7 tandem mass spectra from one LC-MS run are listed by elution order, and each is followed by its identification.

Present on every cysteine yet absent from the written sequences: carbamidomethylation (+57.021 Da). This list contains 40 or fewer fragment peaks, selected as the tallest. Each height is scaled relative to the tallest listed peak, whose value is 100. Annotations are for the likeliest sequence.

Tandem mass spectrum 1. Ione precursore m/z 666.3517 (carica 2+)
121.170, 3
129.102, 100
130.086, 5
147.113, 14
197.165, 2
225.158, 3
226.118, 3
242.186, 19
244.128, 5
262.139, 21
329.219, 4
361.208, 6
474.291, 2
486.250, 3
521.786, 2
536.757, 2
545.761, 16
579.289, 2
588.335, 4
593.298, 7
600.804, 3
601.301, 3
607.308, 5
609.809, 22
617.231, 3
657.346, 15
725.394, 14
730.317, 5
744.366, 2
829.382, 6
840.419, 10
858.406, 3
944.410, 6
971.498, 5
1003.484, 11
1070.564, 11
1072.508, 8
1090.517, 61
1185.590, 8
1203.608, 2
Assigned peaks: 147.113 [y1]; 262.139 [y2]; 361.208 [y3]; 474.291 [y4]; 588.335 [y5]; 725.394 [y6]; 840.419 [y7]; 1003.484 [y8]; 1090.517 [y9]; 545.761 [y9++]; 609.809 [y10++]; 242.186 [b2]; 329.219 [b3]; 607.308 [b5]; 744.366 [b6]; 858.406 [b7]; 971.498 [b8]; 486.250 [b8++]; 1070.564 [b9]; 1185.590 [b10]; 593.298 [b10++]; 129.102 [y1-H2O]; 130.086 [y1-NH3]; 244.128 [y2-H2O]; 1072.508 [y9-H2O]; 536.757 [y9-H2O++]; 600.804 [y10-H2O++]; 601.301 [y10-NH3++]; 225.158 [b2-NH3]; 657.346 [precursor-H2O++]
Top hit: LKSYDHNLVDK (prob. 99%)
Explained intensity: 92% | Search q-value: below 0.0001 | Protein match: Small ribosomal subunit protein uS10 (rpsJ, Q8A475) | Location: 9-19

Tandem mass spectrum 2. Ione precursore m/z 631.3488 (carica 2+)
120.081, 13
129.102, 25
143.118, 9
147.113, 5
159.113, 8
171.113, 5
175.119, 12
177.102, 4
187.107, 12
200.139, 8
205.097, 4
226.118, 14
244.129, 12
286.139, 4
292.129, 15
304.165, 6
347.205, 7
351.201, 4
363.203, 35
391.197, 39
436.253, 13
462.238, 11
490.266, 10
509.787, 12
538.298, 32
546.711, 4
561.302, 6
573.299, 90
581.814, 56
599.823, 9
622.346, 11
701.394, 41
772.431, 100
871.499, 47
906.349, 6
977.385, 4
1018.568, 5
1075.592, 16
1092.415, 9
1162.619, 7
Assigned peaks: 175.119 [y1]; 347.205 [y3]; 573.299 [y5]; 701.394 [y6]; 351.201 [y6++]; 772.431 [y7]; 871.499 [y8]; 436.253 [y8++]; 1018.568 [y9]; 509.787 [y9++]; 1075.592 [y10]; 538.298 [y10++]; 1162.619 [y11]; 581.814 [y11++]; 187.107 [b2]; 244.129 [b3]; 391.197 [b4]; 490.266 [b5]; 561.302 [b6]; 226.118 [b3-H2O]; 159.113 [a2]; 363.203 [a4]; 622.346 [precursor-H2O++]; 143.118 [internal-VA-CO]; 171.113 [internal-VA]; 177.102 [internal-GF-CO]; 200.139 [internal-AK]; 205.097 [internal-GF]; 292.129 [internal-SGF]; 304.165 [internal-GFV]; 120.081 [imm. F]
Top hit: VSGFVAKPETAR (prob. 99%)
Explained intensity: 89% | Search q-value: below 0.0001 | Protein match: DNA mismatch repair protein MutL (mutL, A0A139LT91) | Location: 233-244

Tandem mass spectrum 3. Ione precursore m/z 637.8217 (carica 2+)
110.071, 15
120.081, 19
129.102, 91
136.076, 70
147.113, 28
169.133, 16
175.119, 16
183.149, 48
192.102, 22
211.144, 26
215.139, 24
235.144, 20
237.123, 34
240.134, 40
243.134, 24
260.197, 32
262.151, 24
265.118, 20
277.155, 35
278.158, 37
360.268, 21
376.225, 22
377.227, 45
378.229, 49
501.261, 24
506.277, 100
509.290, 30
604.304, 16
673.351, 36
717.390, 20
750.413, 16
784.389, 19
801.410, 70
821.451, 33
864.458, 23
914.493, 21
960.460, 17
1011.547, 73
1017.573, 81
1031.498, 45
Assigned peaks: 175.119 [y1]; 262.151 [y2]; 604.304 [y6]; 717.390 [y7]; 864.458 [y8]; 501.261 [y9++]; 110.071 [imm. H]; 120.081 [imm. F]
Top hit: LCHFILGGDSR (prob. 90%)
Explained intensity: 11% | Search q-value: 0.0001

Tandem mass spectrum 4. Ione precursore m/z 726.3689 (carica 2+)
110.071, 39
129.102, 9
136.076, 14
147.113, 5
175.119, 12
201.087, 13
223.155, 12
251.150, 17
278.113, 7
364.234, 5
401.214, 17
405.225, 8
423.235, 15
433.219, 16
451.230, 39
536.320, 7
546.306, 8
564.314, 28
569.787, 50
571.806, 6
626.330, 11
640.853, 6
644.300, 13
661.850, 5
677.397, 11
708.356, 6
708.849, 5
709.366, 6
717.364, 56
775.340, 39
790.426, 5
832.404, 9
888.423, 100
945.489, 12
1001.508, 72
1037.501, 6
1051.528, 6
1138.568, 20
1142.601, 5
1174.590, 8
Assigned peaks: 175.119 [y1]; 401.214 [y3]; 644.300 [y5]; 775.340 [y6]; 888.423 [y7]; 1001.508 [y8]; 1138.568 [y9]; 569.787 [y9++]; 626.330 [y10++]; 661.850 [y11++]; 201.087 [b2]; 451.230 [b4]; 564.314 [b5]; 677.397 [b6]; 1051.528 [b9]; 433.219 [b4-H2O]; 546.306 [b5-H2O]; 790.426 [b7-H2O]; 423.235 [a4]; 536.320 [a5]; 717.364 [precursor-H2O++]; 223.155 [internal-LH-CO]; 251.150 [internal-LH]; 364.234 [internal-LHI]; 110.071 [imm. H]
Top hit: EALHIIMNEPER (prob. 99%)
Explained intensity: 84% | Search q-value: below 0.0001 | Protein match: Aminotransferase class I/II-fold pyridoxal phosphate-dependent enzyme (DW712_12565, A0A139KR80) | Location: 284-295

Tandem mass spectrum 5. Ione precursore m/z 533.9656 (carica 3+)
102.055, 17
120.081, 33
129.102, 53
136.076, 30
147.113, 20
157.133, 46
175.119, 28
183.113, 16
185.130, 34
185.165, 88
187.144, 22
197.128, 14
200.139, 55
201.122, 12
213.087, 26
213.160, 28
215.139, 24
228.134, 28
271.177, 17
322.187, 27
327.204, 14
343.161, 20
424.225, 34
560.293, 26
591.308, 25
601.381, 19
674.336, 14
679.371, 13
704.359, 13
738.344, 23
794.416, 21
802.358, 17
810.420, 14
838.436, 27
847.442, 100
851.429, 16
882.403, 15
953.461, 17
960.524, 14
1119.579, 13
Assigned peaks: 175.119 [y1]; 322.187 [y2]; 847.442 [y7]; 424.225 [y7++]; 960.524 [y8]; 185.130 [b2]; 157.133 [a2]; 327.204 [internal-NVL]; 343.161 [internal-ENV]; 102.055 [imm. E]; 120.081 [imm. F]
Top hit: LAENVLIPAKNDFR (prob. 90%)
Explained intensity: 34% | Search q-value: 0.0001

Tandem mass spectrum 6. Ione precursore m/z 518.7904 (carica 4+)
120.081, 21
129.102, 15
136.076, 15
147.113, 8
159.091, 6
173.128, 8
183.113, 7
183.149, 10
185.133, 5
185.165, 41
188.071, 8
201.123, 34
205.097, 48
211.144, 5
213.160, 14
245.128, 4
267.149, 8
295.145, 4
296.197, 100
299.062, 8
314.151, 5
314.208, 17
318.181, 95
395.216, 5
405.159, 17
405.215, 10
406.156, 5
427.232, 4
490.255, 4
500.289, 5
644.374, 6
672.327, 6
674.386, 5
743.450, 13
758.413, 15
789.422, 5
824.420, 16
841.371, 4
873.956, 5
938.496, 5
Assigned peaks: 147.113 [y1]; 824.420 [y15++]; 873.956 [y16++]; 213.160 [b2]; 129.102 [y1-H2O]; 185.165 [a2]; 136.076 [imm. Y]
Top hit: LVLVDSVVKHELASSAYNK (prob. 90%)
Explained intensity: 18% | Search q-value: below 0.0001

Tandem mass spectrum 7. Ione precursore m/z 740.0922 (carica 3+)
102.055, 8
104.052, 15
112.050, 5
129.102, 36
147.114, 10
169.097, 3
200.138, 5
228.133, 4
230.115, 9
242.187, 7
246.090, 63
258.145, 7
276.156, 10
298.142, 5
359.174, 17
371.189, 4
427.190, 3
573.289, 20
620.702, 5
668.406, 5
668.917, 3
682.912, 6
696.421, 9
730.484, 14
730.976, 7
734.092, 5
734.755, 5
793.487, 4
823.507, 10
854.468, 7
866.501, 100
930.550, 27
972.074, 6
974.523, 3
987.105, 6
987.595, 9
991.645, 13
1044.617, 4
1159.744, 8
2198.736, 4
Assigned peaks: 147.114 [y1]; 276.156 [y2]; 573.289 [y5]; 371.189 [y7++]; 854.468 [y8]; 668.406 [y12++]; 866.501 [y16++]; 930.550 [y17++]; 620.702 [y17+++]; 987.105 [y18++]; 246.090 [b2]; 359.174 [b3]; 682.912 [b12++]; 823.507 [b15++]; 972.074 [b18++]; 129.102 [y1-H2O]; 258.145 [y2-H2O]; 734.092 [precursor-H2O+++]; 169.097 [internal-PA]; 200.138 [internal-NI-CO]; 228.133 [internal-NI]; 242.187 [internal-IK]; 298.142 [internal-PAE]; 102.055 [imm. E]; 104.052 [imm. M]
Top hit: MNIKPLADRVLILPAPAEEK (prob. 90%)
Explained intensity: 80% | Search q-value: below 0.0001

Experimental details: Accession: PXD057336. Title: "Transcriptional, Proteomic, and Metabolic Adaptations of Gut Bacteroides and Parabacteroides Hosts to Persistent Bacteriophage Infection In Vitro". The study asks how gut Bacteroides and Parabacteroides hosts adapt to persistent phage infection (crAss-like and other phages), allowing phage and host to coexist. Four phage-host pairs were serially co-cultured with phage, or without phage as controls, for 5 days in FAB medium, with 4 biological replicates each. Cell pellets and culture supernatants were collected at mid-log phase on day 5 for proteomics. The digestion used trypsin. Instrument: Orbitrap Exploris 480, HCD.